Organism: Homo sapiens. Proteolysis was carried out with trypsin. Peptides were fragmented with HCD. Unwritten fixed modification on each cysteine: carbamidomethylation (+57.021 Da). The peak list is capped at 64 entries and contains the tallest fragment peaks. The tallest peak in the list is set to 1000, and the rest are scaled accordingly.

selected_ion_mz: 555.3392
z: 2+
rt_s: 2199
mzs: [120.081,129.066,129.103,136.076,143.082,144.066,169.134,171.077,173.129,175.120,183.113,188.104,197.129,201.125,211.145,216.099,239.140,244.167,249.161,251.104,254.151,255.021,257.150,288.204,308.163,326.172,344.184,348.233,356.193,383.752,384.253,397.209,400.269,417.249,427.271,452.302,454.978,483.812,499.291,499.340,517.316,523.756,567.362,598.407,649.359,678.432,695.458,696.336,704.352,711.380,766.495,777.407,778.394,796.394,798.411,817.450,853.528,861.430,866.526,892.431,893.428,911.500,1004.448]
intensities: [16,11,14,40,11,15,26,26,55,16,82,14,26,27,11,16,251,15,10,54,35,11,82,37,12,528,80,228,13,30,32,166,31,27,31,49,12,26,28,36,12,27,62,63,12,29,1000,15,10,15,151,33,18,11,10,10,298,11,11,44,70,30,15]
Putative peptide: [+42.0106]-TISAPVVRPK [confident]
Molecular formula: C50H88N14O14
Mass error: +3.1 ppm
Intensity explained: 80%
Bonds covered: 8 of 9
From protein: Protein Mdm4 (MDM4, O15151)
Protein's organism: Homo sapiens
Measured neutral mass: 1108.664 Da
Order taken from the database: P9-K10
Ion assignments: 244.17 (y2) | 400.27 (y3) | 499.34 (y4) | 598.41 (y5) | 695.46 (y6) | 348.23 (y6++) | 766.50 (y7) | 383.75 (y7++) | 853.53 (y8) | 427.27 (y8++) | 483.81 (y9++) | 144.07 (b1) | 257.15 (b2) | 344.18 (b3) | 129.10 (y1-H2O) | 678.43 (y6-NH3) | 239.14 (b2-H2O) | 326.17 (b3-H2O) | 397.21 (b4-H2O) | 169.13 (int. PV-CO) | 173.13 (int. IS-CO) | 183.11 (int. IS-H2O) | 197.13 (int. PV) | 201.13 (int. IS) | 452.30 (int. PVVR)